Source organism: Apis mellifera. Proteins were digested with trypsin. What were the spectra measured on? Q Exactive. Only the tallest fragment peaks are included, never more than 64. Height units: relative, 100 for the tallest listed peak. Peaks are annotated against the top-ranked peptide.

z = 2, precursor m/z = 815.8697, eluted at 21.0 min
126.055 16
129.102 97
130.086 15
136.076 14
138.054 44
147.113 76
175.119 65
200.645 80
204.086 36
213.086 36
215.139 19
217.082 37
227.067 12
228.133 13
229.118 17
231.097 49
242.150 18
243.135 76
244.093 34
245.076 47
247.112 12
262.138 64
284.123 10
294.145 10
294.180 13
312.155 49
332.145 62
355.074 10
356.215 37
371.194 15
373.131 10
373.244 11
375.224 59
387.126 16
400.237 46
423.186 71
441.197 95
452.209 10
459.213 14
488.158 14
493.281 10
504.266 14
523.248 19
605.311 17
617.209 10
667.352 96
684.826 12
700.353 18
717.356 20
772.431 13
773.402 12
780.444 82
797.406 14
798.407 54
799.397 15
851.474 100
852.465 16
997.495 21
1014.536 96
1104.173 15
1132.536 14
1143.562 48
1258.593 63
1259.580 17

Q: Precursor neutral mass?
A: Evaluating 2 × (m/z − 1.00728) gives 1629.725 Da.

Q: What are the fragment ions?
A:
immonium Y 136.08
y(1) 175.12
a(2) 217.08
b(2)-H2O 227.07
b(2) 245.08
b(3) 373.13
b(4) 488.16
b(5) 617.21
y(5) 667.35
y(11)-H2O++ 684.83
y(6) 780.44
y(7) 851.47
y(8)-NH3 997.50
y(8) 1014.54
y(9) 1143.56
y(10) 1258.59

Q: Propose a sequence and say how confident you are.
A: DEQDEYAINSYKR
Est. probability: 99%

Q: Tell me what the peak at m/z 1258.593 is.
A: At m/z 1258.593 the ion is y(10), which denotes the last 10 residues (DEYAINSYKR), charge 1+.

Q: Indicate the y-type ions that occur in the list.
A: y1, y5, y6, y7, y8, y9 and y10.

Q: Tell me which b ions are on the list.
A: b2, b3, b4 and b5.